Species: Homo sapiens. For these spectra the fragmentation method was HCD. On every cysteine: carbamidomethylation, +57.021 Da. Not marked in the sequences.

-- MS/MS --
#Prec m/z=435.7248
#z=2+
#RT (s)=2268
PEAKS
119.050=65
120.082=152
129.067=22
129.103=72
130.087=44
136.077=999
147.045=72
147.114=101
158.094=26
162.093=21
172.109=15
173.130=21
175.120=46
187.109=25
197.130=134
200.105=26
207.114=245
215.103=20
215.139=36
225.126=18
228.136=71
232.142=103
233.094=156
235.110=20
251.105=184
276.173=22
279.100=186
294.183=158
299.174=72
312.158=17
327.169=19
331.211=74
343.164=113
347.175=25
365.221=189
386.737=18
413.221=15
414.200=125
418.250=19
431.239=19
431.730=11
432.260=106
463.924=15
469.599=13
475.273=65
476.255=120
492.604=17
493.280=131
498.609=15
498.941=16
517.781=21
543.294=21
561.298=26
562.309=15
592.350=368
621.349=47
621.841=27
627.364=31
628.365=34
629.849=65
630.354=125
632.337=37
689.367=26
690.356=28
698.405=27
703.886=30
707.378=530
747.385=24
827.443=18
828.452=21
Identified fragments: 147.114 (y1 +K) | 294.183 (y2 +F) | 365.221 (y3 +A) | 493.280 (y4 +Q) | 592.350 (y5 +V) | 707.378 (y6 +D) | 279.100 (b2 +YD) | 129.103 (y1-H2O) | 130.087 (y1-NH3) | 276.173 (y2-H2O) | 475.273 (y4-H2O) | 476.255 (y4-NH3) | 689.367 (y6-H2O) | 690.356 (y6-NH3) | 251.105 (a2) | 172.109 (int. QA-CO) | 187.109 (int. DV-CO) | 200.105 (int. QA) | 215.103 (int. DV) | 228.136 (int. VQ) | 299.174 (int. VQA) | 343.164 (int. DVQ) | 347.175 (int. QAF) | 414.200 (int. DVQA) | 120.082 (immonium F) | 136.077 (immonium Y)
Likeliest peptide: YDVQAFK
Conf.: very high
Close rivals: nothing close
Formula: C41H59N9O12
Mass error: +7.7 ppm
Intensity explained: 67%
Backbone bonds with an ion: 6 of 6
Protein's organism: Homo sapiens
Observed mass: 869.435 Da
Order not shown by the fragments: none